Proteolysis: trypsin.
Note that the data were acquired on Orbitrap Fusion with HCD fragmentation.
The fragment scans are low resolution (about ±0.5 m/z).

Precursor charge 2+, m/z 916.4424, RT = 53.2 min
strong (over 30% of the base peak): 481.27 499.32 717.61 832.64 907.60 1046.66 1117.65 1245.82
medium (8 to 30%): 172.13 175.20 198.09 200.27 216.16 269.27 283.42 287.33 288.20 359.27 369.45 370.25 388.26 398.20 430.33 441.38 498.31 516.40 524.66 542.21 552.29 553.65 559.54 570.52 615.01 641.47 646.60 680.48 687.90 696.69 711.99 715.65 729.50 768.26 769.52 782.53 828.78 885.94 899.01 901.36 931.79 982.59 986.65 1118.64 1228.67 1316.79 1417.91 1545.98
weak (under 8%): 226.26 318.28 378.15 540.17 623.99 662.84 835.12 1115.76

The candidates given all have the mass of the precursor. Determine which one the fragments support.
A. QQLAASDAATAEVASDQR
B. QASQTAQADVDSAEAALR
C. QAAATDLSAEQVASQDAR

The answer is B.

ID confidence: secure, 99%
Fragment assignments: 172.13: a2 | 175.20: y1 | 200.27: b2 | 269.27: b3-H2O | 287.33: b3 | 288.20: y2 | 359.27: y3 | 398.20: b4-NH3 | 430.33: y4 | 498.31: b5-H2O | 499.32: b5-NH3 | 516.40: b5 | 570.52: b6-NH3 | 715.65: b7 | 717.61: y7 | 769.52: b8-NH3 | 832.64: y8 | 901.36: b9 | 907.60: prec-H2O++ | 931.79: y9 | 982.59: b10-H2O | 1046.66: y10 | 1115.76: b11 | 1117.65: y11 | 1118.64: y11 iso1 | 1228.67: y12-NH3 | 1245.82: y12 | 1316.79: y13 | 1417.91: y14 | 1545.98: y15